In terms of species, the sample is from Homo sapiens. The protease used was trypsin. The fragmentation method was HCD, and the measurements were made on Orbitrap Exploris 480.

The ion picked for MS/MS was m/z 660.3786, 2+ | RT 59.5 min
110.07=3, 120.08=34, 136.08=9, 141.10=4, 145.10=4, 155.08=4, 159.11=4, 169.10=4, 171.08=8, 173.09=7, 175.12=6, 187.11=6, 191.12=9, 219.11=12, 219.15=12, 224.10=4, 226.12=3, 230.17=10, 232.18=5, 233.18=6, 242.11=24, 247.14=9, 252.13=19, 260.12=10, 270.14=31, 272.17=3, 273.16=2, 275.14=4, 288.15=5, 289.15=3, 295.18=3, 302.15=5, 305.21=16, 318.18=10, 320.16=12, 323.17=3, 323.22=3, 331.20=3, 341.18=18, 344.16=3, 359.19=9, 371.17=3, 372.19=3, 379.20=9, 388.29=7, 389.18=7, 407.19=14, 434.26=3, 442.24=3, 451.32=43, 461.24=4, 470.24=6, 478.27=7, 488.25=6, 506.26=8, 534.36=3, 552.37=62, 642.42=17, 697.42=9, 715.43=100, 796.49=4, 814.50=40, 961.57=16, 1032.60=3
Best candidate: VSTAFVYTK(+304.21) (0.99)
Mods: a TMTpro tag on K9
Molecular formula: C56[13C]7H99N11[15N]2O17
Theoretical neutral mass: 1318.7457 Da
Precursor mass error: -2.3 ppm
Intensity explained: 79%
Bonds covered: 7 of 8
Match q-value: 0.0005
Measured neutral mass: 1318.743 Da
Labelled peaks: 120.08 -> immonium F; 136.08 -> immonium Y; 145.10 -> int. TA-28; 155.08 -> int. TA-18; 159.11 -> a2; 169.10 -> b2-18; 173.09 -> int. TA; 187.11 -> b2; 191.12 -> int. AF-28; 219.11 -> int. AF; 219.15 -> int. FV-28; 242.11 -> int. STA-18; 247.14 -> int. FV; 260.12 -> int. STA; 270.14 -> b3-18; 288.15 -> b3; 302.15 -> int. TAF-18; 305.21 -> whole tag; 318.18 -> int. AFV; 320.16 -> int. TAF; 331.20 -> a4; 341.18 -> b4-18; 359.19 -> b4; 407.19 -> int. STAF; 451.32 -> y1; 478.27 -> a5; 488.25 -> b5-18; 506.26 -> b5; 534.36 -> y2-18; 552.37 -> y2; 697.42 -> y3-18; 715.43 -> y3; 796.49 -> y4-18; 814.50 -> y4; 961.57 -> y5; 1032.60 -> y6